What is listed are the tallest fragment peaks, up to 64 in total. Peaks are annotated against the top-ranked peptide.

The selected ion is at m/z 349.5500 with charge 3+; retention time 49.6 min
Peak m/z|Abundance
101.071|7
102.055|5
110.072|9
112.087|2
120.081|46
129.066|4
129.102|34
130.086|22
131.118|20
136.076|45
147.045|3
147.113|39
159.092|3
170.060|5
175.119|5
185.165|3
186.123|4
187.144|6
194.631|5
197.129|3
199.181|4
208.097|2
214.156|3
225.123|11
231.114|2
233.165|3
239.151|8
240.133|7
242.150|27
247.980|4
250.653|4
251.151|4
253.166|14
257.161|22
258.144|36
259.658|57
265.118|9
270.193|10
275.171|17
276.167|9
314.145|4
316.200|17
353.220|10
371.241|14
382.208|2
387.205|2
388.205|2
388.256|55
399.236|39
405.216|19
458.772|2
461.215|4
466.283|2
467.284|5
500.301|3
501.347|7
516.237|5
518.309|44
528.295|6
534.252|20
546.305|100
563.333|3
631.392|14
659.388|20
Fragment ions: 101.071 [Q immonium] | 102.055 [E immonium] | 112.087 [R-NH3 immonium] | 120.081 [F immonium] | 129.102 [y1-H2O] | 130.086 [y1-NH3] | 147.113 [y1] | 194.631 [y3²⁺] | 214.156 [int. LQ-CO] | 242.150 [int. LQ] | 253.166 [b2-NH3] | 257.161 [y2-H2O] | 258.144 [y2-NH3] | 270.193 [b2] | 275.171 [y2] | 371.241 [a3] | 382.208 [b3-NH3] | 388.256 [y3] | 399.236 [b3] | 467.284 [y7²⁺] | 518.309 [a4] | 528.295 [b4-H2O] | 546.305 [b4] | 631.392 [a5] | 659.388 [b5]
Leading candidate: IREFILQK [99%]
Elemental formula: C49H83N13O12
Theoretical neutral mass: 1045.6284 Da
Explained intensity: 64%
Protein match: Vacuolar protein sorting-associated protein 52 homolog (Vps52, Q8C754)
Position in protein: 238-245
Measured neutral mass: 1045.628 Da

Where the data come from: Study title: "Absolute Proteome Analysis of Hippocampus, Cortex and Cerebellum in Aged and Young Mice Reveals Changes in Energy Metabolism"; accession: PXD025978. This one is from Mus musculus. Conditions of this sample: strain: C57BL/10J; extract: SDS lysate, MED FASP LysC and trypsin digest. Digest: trypsin. These are HCD spectra acquired on Q Exactive HF.